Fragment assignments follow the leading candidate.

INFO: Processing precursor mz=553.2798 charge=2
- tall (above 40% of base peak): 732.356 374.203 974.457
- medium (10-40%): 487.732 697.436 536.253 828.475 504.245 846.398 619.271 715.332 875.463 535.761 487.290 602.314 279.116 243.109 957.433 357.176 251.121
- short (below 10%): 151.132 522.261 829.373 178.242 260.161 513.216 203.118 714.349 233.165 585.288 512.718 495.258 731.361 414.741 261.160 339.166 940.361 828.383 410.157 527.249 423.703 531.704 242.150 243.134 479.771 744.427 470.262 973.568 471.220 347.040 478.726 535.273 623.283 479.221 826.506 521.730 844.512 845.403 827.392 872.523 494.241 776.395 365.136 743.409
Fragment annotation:
* 260.161 = y_2 +QL
* 374.203 = y_3 +N
* 487.290 = y_4 +L
* 602.314 = y_5 +D
* 731.361 = y_6 +E
* 845.403 = y_7 +N
* 261.160 = b_2 +FL
* 504.245 = b_4 +NE
* 619.271 = b_5 +D
* 732.356 = b_6 +L
* 846.398 = b_7 +N
* 974.457 = b_8 +Q
* 242.150 = y_2-H2O
* 243.134 = y_2-NH3
* 357.176 = y_3-NH3
* 470.262 = y_4-NH3
* 585.288 = y_5-NH3
* 827.392 = y_7-H2O
* 714.349 = b_6-H2O
* 715.332 = b_6-NH3
* 828.383 = b_7-H2O
* 829.373 = b_7-NH3
* 957.433 = b_8-NH3
* 233.165 = a_2
* 243.109 = internal NQ
* 471.220 = internal DLNQ
Plausible peptides:
  FLNEDLNQL [very strong]
Mods: none
Molecular formula: C49H76N12O17
Calculated monoisotopic mass: 1104.5451 Da
Share of listed intensity explained: 57%
Backbone bonds with an ion: 7 of 8
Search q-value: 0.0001
Protein: Nucleolar complex protein 3 homolog (NOC3L, Q8WTT2)
Protein's organism: Homo sapiens
Precursor neutral mass: 1104.545 Da
Order not shown by the fragments: F1-L2
Likely also present: FLIQEIKTL (2+), giving b_6 744.427, y_7 844.512, b_7 872.523, b_8 973.568

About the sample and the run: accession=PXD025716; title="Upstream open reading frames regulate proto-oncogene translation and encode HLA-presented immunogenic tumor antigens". The sample originates from Homo sapiens. Recorded for this sample: material: CD34-enriched hematopoietic progenitor cells from mobilized blood; clinical group: benign (no hematological malignancy); extract: HLA class I peptides (W6/32 immunoaffinity); method: nano-LC-MS/MS, Orbitrap Fusion Lumos, CID, positive. Undigested sample; no protease applied. Spectra were acquired by CID fragmentation.